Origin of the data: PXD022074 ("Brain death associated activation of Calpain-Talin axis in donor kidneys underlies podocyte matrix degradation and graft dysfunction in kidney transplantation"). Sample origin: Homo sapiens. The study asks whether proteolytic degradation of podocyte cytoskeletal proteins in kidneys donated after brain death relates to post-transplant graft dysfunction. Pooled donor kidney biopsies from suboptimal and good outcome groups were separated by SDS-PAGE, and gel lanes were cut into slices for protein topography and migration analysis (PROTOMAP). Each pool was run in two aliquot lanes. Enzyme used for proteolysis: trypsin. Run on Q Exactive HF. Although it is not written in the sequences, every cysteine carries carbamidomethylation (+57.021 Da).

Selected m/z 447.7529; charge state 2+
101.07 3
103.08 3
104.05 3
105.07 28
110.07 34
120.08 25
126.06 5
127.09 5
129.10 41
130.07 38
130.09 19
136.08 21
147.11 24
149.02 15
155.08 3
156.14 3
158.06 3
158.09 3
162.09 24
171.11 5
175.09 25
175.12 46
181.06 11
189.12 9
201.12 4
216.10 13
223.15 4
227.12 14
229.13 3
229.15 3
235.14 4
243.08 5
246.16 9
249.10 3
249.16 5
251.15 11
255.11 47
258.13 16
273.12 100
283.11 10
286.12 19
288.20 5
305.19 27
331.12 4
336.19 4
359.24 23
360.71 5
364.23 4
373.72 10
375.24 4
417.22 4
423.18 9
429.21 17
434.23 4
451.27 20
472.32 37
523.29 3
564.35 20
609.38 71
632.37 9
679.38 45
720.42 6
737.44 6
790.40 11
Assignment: [Delta:H(2)C(2)]-MQHLIAR, 80% / anything else, 20%
Measured neutral mass: 893.491 Da
Assignments:
* 175.12 = y1
* 246.16 = y2
* 359.24 = y3
* 472.32 = y4
* 609.38 = y5
* 305.19 = y5++
* 737.44 = y6
* 158.06 = b1
* 286.12 = b2
* 423.18 = b3
* 158.09 = y1-NH3
* 229.13 = y2-NH3
* 720.42 = y6-NH3
* 360.71 = y6-NH3++
* 130.07 = a1
* 258.13 = a2
* 364.23 = internal HLI
* 101.07 = imm. Q
* 104.05 = imm. M
* 110.07 = imm. H